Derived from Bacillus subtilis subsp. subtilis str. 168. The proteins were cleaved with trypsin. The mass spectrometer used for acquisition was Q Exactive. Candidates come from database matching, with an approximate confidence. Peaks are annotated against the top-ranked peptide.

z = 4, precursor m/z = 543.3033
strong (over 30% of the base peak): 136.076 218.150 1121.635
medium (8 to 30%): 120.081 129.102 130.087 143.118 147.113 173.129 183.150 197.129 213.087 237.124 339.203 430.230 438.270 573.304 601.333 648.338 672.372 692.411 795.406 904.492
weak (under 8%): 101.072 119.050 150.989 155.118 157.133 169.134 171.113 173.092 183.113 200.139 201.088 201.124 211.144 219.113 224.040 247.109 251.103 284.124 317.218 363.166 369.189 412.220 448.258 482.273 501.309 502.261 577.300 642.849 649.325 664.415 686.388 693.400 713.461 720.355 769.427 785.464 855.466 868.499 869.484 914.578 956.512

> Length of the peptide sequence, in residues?
A total of 19 residues.

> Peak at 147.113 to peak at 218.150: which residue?
For a gap of 71.037, the match is alanine (A), with residue mass 71.037.

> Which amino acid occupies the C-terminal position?
Lysine, written K.

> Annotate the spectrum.
101.07 (Imm-Q), 129.10 (y1-H2O), 130.09 (y1-NH3), 136.08 (Imm-Y), 147.11 (y1), 169.13 (a2), 183.15 (int(PI-CO)), 197.13 (b2), 200.14 (y2-H2O), 201.12 (y2-NH3), 211.14 (int(PI)), 213.09 (int(PD)), 218.15 (y2), 284.12 (int(PDA)), 339.20 (int(PIQ)), 363.17 (int(QYA)), 369.19 (int(PDR)), 412.22 (y4-H2O), 430.23 (y4), 438.27 (b4), 482.27 (int(PDRL)), 573.30 (int(PIQYA)), 601.33 (b5), 642.85 (y11++), 672.37 (b6), 686.39 (int(PIQYAL)), 692.41 (int(PDRLPL)), 785.46 (b7), 868.50 (b8-H2O), 869.48 (b8-NH3), 1121.64 (y10)

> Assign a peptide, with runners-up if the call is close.
VPIQYALTYPDRLPLPDAK
Assignment confidence: 99%

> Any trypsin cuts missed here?
Number missed: 1, directly after R12.